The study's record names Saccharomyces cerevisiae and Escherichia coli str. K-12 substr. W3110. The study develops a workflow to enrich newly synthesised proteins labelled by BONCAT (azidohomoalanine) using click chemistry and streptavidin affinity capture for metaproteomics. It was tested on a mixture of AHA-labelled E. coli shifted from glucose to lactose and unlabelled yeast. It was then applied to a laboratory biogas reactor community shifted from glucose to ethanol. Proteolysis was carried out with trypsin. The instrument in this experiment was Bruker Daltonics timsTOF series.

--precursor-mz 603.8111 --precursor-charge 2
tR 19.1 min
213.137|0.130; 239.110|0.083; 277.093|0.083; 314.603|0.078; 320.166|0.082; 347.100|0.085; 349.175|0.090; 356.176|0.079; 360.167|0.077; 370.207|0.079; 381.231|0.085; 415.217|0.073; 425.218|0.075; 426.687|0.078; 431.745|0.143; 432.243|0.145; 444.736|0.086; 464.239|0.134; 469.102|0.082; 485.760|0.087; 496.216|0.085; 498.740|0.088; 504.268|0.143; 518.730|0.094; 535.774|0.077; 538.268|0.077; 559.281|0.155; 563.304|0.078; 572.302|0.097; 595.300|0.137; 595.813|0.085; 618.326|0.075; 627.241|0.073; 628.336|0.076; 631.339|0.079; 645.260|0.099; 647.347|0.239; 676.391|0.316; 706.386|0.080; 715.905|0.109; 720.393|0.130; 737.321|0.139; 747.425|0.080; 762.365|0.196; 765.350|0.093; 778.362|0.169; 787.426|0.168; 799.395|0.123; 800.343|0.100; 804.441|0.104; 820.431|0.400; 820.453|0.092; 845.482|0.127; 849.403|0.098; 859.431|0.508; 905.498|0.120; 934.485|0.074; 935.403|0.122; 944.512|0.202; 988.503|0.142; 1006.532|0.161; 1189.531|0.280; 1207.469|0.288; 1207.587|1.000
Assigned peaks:
m/z 464.239: y4
m/z 563.304: y5 +V
m/z 676.391: y6 +L
m/z 804.441: y7 +Q
m/z 905.498: y8 +T
m/z 1006.532: y9 +T
m/z 787.426: y7-NH3
m/z 444.736: y8-NH3++
m/z 559.281: y10-H2O++
m/z 595.300: p-NH3++
Best candidate: AETTQLVTDTK (0.99)
Elemental formula: C50H87N13O21
Calculated mass: 1205.6139 Da
Error: -5.2 ppm
Explained intensity: 16%
Cleavages seen: 6 of 10
Protein: Iron uptake system component EfeO (efeO, Q8XAS6)
Measured neutral mass: 1205.608 Da
Termini: one end was not made by the enzyme